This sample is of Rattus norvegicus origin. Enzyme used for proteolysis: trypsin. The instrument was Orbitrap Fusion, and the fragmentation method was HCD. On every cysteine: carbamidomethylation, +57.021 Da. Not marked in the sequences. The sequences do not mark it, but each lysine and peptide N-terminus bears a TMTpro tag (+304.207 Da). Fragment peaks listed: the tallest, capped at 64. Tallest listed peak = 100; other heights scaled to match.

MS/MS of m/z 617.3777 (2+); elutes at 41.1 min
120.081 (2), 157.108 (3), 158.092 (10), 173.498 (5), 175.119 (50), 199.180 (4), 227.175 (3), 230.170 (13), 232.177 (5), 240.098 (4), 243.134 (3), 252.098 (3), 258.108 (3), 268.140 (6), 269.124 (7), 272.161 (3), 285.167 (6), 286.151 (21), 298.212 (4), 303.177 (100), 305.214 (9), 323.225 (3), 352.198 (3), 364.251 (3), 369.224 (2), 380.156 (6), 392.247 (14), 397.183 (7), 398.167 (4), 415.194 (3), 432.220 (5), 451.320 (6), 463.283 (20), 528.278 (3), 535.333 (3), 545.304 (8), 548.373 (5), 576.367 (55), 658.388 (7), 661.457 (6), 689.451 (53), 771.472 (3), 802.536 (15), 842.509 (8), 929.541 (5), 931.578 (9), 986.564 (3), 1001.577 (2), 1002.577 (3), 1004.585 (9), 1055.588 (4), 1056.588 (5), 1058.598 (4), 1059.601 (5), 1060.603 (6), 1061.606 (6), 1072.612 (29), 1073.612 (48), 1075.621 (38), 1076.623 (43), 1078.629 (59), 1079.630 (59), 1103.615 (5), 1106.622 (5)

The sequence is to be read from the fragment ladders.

Precursor m/z = 617.3777, charge = 2+, neutral mass = 1232.741 Da.

The y ladder begins at 19.018 (water plus a proton) and is read from the C-terminus:
y1 175.119: +156.101 = R
y2 303.177: +128.058 = Q
y3 432.220: +129.043 = E
y4 545.304: +113.084 = L/I
y5 658.388: +113.084 = L/I
y6 771.472: +113.084 = L/I
y7 842.509: +71.037 = A
Remaining mass between the last y ion and MH+: 391.24 = S with the terminal +304.21

For the b series, read from the N-terminus and start from a proton (1.007):
b1 392.247: +391.240 = S with the terminal +304.21
b2 463.283: +71.036 = A
b3 576.367: +113.084 = L/I
b4 689.451: +113.084 = L/I
b5 802.536: +113.085 = L/I
b6 931.578: +129.042 = E
MH+ minus water minus the last b ion: 284.16 = a mass that would fit Q + R

The peptide SALIIEQR is the match, with a theoretical mass of 1232.741 Da. The mass differences alone cannot distinguish L from I.

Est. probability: 99%
Ion assignments: {"y1-H2O": 157.108, "y1-NH3": 158.092, "y1": 175.119, "internal-LI-CO": 199.180, "internal-LI": 227.175, "internal-EQ-H2O": 240.098, "internal-IE": 243.134, "internal-EQ": 258.108, "y2-H2O": 285.167, "y2-NH3": 286.151, "internal-ALI": 298.212, "y2": 303.177, "whole tag": 305.214, "a1": 364.251, "b1": 392.247, "y3-NH3": 415.194, "y3": 432.220, "b2": 463.283, "y4-NH3": 528.278, "y4": 545.304, "a3": 548.373, "b3": 576.367, "y5": 658.388, "a4": 661.457, "b4": 689.451, "y6": 771.472, "b5": 802.536, "y7": 842.509, "b6": 931.578}